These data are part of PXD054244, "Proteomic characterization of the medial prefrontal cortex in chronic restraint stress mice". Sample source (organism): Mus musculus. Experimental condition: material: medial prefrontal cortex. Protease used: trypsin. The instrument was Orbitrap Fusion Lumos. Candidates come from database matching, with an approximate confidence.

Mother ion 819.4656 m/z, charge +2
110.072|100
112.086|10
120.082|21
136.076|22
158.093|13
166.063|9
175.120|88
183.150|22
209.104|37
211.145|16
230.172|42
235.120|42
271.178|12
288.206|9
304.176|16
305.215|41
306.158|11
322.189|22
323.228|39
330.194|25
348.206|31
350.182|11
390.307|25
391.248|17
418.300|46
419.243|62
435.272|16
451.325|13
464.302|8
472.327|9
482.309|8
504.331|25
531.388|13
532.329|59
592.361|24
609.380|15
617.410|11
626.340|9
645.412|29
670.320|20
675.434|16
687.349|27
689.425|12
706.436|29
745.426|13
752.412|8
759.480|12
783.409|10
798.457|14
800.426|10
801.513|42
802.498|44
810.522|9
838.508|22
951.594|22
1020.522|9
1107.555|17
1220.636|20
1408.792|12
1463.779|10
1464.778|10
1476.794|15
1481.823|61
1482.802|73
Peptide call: (tmtpro)-LLSGYLPANTER, near certain
Modified residues: a TMTpro tag on the N-terminus
Calculated mass: 1636.9109 Da
Precursor error: +3.5 ppm
Explained intensity: 28%
Backbone bonds with an ion: 7 of 11
Protein: TBC1 domain family, member 22B (Tbc1d22b, Q80VE5)
Location: 222-233
Species: Mus musculus
Ions assigned: y1+ 175.120, y6+ 687.349, y7+ 800.426, y9+ 1020.522, y10+ 1107.555, y11+ 1220.636, b1+ 418.300, b2+ 531.388, b4+ 675.434, b5+ 838.508, b6+ 951.594, y1-NH3+ 158.093, y6-NH3+ 670.320, y7-NH3+ 783.409, a1+ 390.307, Imm-R-NH3 112.086, Imm-Y 136.076, intact tag 305.215